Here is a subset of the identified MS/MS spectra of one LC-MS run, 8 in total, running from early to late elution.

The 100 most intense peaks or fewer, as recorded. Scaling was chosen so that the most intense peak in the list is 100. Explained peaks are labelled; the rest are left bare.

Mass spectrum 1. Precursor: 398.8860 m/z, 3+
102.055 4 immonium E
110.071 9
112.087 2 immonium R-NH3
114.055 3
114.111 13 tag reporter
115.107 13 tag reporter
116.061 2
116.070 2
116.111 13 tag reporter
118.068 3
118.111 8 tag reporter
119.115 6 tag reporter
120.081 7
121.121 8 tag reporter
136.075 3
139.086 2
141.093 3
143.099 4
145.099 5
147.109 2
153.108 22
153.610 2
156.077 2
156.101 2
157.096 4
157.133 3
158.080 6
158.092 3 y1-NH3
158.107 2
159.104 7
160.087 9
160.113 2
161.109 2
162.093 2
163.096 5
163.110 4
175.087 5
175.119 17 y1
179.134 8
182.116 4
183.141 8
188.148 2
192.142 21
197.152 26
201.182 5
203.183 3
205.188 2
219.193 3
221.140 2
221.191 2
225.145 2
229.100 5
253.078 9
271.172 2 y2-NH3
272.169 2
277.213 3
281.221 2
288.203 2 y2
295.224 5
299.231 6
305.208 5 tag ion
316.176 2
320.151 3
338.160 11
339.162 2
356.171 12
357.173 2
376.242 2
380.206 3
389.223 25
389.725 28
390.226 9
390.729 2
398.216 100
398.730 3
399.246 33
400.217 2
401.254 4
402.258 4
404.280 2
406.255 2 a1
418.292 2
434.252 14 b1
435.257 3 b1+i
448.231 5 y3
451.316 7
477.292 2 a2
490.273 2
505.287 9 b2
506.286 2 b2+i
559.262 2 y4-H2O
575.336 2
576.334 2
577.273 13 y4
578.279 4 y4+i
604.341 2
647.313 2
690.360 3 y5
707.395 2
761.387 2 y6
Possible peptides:
* (itraq8)-EAIEC(cam)LR (confidence 98%)

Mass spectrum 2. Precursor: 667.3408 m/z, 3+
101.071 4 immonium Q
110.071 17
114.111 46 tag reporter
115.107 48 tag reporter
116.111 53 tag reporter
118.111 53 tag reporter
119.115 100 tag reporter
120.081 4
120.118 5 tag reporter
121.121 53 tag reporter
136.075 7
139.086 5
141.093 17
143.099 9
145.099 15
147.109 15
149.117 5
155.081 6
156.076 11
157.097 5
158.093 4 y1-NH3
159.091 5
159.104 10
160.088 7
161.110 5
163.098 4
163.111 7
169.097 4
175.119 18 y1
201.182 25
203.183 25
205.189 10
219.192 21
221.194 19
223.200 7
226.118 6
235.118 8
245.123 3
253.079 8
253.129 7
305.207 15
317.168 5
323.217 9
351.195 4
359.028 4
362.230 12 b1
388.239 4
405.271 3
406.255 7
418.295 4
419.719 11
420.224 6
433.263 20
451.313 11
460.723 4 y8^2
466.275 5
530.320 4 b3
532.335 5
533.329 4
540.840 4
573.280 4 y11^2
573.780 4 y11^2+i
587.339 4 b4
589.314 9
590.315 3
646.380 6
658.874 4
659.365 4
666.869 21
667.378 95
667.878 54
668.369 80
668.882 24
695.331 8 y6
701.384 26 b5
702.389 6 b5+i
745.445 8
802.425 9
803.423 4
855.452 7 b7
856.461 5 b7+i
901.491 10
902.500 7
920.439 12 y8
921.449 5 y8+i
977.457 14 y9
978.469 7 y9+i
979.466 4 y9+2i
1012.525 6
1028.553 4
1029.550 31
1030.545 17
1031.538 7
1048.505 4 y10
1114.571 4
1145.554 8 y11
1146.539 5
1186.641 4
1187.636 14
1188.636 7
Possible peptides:
* (itraq8)-GPAGNPGPAGPQGFQGMR (confidence 99%)

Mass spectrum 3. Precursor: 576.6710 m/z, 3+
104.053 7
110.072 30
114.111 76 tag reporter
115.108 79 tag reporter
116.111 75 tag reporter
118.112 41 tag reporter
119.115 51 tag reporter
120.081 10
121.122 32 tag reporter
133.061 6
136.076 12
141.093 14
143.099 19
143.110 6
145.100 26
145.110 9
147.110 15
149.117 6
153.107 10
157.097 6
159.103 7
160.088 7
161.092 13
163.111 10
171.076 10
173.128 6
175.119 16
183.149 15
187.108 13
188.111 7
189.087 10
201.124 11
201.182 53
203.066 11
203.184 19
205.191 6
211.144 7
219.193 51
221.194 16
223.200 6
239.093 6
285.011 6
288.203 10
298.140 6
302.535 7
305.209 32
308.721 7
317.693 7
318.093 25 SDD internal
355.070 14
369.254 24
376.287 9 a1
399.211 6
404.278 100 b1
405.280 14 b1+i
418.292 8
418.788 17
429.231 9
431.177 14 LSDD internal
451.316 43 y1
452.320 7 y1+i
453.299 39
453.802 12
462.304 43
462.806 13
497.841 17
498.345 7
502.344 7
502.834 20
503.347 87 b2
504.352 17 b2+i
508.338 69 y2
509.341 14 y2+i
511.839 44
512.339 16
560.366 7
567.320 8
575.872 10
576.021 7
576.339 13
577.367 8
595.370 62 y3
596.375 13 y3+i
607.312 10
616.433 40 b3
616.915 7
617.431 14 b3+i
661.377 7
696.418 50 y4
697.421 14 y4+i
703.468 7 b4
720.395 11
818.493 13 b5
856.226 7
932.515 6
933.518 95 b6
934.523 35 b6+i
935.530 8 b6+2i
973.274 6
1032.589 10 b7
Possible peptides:
* (itraq8)-VVLSDDVTSGK(itraq8) (confidence 99%)

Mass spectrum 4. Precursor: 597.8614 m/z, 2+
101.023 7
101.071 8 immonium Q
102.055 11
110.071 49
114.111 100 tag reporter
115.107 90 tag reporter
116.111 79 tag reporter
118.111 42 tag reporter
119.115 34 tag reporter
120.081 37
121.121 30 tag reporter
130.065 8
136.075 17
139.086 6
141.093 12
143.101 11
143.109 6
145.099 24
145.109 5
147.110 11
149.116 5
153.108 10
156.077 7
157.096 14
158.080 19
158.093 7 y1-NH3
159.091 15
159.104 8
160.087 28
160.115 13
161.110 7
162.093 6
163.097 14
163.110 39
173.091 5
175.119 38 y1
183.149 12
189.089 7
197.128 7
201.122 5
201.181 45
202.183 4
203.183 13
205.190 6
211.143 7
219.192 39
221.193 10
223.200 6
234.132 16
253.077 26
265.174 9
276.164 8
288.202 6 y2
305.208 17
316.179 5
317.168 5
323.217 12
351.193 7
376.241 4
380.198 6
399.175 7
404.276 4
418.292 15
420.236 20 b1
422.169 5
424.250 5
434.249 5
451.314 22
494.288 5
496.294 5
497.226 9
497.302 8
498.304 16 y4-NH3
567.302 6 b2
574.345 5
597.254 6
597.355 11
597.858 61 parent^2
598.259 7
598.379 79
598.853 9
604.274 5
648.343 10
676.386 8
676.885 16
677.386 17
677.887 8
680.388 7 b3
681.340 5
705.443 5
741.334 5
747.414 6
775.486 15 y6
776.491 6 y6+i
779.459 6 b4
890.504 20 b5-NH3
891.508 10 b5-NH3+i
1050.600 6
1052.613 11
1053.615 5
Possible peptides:
* (itraq8)-DFLVQIR (confidence 90%)

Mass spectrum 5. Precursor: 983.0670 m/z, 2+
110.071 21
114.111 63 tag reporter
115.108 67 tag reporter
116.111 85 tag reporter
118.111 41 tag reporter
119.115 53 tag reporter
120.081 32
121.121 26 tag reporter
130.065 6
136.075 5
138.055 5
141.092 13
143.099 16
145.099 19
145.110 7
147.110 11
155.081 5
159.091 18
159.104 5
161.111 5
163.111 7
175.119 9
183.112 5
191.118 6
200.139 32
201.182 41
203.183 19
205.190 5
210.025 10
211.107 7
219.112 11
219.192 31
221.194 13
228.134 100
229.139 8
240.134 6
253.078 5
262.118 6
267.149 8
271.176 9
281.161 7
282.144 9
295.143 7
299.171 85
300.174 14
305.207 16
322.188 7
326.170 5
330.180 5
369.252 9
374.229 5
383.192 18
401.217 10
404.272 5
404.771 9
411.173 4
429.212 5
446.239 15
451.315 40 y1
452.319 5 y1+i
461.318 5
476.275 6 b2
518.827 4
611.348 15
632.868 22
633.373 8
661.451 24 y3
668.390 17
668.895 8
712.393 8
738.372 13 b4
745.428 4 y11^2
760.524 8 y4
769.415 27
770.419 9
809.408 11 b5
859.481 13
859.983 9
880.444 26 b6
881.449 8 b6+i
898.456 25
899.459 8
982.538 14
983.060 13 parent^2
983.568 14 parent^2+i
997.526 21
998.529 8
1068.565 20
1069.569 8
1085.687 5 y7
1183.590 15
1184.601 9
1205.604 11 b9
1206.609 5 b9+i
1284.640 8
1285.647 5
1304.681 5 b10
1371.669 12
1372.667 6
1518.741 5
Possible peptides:
* (itraq8)-GNFDAAPLDVPLK(itraq8) (confidence 90%)

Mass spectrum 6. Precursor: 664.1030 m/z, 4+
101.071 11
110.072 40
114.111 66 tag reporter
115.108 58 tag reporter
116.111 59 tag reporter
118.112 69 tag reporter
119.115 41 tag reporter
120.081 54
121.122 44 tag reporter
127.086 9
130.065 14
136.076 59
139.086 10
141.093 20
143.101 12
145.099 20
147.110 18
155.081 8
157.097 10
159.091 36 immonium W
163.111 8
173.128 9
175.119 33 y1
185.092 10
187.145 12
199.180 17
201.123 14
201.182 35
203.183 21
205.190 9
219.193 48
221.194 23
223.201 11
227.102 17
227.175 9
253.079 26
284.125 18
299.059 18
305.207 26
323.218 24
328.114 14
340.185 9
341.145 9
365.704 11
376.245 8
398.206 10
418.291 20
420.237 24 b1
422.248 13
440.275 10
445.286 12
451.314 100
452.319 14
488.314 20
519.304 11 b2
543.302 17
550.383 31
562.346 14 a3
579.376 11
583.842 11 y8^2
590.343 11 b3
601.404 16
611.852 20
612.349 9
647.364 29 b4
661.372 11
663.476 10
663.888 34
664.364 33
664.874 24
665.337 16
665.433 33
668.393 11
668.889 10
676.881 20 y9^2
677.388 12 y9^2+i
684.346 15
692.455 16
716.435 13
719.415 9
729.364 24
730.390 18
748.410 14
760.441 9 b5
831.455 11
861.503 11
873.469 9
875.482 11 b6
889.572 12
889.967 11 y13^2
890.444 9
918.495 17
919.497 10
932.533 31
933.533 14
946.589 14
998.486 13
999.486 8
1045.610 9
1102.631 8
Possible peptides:
* (itraq8)-DVAGIDPDDVWNASSSLK(itraq8)R (confidence 90%)

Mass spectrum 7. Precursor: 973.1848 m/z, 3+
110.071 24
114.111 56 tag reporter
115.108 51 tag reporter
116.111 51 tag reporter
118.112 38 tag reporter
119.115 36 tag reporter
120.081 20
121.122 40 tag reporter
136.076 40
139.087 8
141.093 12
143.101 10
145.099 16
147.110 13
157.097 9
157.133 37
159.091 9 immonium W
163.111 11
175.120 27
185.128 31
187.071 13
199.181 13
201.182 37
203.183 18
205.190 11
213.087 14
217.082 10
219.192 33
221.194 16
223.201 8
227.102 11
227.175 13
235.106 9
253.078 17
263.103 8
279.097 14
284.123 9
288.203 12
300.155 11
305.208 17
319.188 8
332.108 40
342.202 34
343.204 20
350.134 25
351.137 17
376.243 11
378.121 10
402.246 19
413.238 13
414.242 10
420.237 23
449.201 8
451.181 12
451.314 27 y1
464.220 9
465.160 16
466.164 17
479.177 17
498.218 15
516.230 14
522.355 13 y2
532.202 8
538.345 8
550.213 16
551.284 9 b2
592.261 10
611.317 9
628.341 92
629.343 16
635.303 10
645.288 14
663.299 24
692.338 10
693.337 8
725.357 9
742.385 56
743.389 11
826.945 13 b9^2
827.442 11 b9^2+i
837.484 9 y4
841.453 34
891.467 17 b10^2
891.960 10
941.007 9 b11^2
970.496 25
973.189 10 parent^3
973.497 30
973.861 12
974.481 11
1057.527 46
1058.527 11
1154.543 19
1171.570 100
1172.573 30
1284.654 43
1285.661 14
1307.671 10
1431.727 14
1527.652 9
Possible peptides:
* (itraq8)-MDK(itraq8)VQQAQDEVAEWEAK(itraq8) (confidence 90%)

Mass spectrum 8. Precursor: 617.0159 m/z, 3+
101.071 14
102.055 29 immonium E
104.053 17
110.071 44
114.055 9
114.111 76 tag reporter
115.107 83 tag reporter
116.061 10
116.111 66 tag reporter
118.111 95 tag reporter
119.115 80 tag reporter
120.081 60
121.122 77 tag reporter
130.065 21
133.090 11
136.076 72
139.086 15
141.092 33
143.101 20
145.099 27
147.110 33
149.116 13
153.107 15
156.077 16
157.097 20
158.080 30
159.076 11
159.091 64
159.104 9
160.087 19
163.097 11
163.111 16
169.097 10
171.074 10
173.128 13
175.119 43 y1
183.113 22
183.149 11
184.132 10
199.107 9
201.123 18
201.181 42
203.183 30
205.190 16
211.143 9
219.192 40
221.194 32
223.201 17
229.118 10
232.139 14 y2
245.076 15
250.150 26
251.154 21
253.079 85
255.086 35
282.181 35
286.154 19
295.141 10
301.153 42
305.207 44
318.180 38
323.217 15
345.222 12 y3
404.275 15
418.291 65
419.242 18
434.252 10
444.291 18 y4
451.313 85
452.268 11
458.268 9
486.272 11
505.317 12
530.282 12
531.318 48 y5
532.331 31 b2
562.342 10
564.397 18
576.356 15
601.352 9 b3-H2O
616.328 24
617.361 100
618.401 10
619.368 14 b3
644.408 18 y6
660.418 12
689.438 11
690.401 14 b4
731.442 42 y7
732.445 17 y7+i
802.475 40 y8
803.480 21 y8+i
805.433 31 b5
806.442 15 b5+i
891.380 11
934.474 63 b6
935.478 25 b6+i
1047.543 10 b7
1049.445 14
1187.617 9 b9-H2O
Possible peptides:
* (itraq8)-NLSADELASLSVLGR (confidence 98%)

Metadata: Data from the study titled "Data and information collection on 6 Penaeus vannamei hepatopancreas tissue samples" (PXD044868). Organism(s): Penaeus vannamei. Conditions of this sample: material: hepatopancreas; treatment: white spot syndrome virus infection; time: 12 h post infection. Enzyme used for proteolysis: trypsin. Source instrument: Q Exactive HF.